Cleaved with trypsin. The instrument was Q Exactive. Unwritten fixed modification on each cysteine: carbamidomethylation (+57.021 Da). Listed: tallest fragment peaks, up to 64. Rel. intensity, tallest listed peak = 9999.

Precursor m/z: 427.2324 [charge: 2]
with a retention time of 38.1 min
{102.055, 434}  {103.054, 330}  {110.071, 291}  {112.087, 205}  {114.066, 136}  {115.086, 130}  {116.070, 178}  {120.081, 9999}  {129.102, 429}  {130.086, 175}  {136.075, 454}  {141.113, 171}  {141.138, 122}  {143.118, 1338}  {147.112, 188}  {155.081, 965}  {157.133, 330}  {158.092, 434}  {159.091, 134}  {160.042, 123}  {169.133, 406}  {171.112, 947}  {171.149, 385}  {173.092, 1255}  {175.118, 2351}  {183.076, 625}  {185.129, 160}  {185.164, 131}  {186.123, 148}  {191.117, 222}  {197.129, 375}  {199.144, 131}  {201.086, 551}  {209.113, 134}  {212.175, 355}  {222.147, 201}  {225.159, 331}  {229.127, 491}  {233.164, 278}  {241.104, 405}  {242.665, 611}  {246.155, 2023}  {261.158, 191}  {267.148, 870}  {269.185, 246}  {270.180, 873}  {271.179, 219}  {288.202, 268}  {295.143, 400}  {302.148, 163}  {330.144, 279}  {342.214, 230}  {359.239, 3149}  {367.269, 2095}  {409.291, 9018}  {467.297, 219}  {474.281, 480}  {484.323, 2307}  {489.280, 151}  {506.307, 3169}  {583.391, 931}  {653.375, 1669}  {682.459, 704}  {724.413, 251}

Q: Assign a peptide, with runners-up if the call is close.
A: EAFFLAR
Match confidence: secure, 99%

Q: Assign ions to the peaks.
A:
- a_1, 102.055
- immonium R-17, 112.087
- immonium F, 120.081
- internal-LA-28, 157.133
- y_1-17, 158.092
- a_2, 173.092
- y_1, 175.118
- b_2-18, 183.076
- internal-LA, 185.129
- b_2, 201.086
- y_2-17, 229.127
- internal-FL-28, 233.164
- y_2, 246.155
- internal-FL, 261.158
- internal-FF-28, 267.148
- internal-FF, 295.143
- b_3-18, 330.144
- y_3-17, 342.214
- y_3, 359.239
- y_4-17, 489.280
- y_4, 506.307
- y_5, 653.375
- y_6, 724.413
Probably co-isolated: GLVVPVLR (2+, m/z 426.79): b_2 171.112, b_3 270.180, y_2 288.202, y_4 484.323, y_5 583.391, y_6 682.459